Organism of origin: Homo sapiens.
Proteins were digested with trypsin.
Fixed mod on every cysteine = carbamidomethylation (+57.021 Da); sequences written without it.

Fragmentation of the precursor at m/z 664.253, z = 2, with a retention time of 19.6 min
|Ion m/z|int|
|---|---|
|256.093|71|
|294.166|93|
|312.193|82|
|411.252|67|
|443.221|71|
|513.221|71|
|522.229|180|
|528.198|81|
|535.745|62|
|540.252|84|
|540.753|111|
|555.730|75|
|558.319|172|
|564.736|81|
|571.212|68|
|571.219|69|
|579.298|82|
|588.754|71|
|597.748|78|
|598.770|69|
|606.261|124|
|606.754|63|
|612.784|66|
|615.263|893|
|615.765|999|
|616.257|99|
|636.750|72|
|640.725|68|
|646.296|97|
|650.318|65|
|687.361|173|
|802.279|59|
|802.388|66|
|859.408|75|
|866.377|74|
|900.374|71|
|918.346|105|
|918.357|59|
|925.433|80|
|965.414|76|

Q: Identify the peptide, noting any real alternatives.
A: GES[Phospho]DGDEFVHR
Confidence: high

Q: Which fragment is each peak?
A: b_3-98 (256.093) | y_2-18 (294.166) | y_3 (411.252) | y_9-98(2+) (522.229) | y_4 (558.319) | y_9(2+) (571.219) | precursor-98(2+) (615.263) | precursor-98(2+) 13C (615.765) | y_5 (687.361) | y_6 (802.388) | y_7 (859.408) | b_9-98 (918.346)

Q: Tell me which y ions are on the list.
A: y3, y4, y5, y6, y7 and y9.

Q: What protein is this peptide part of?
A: WW domain-binding protein 11 (WBP11, Q9Y2W2), residues 281 to 291.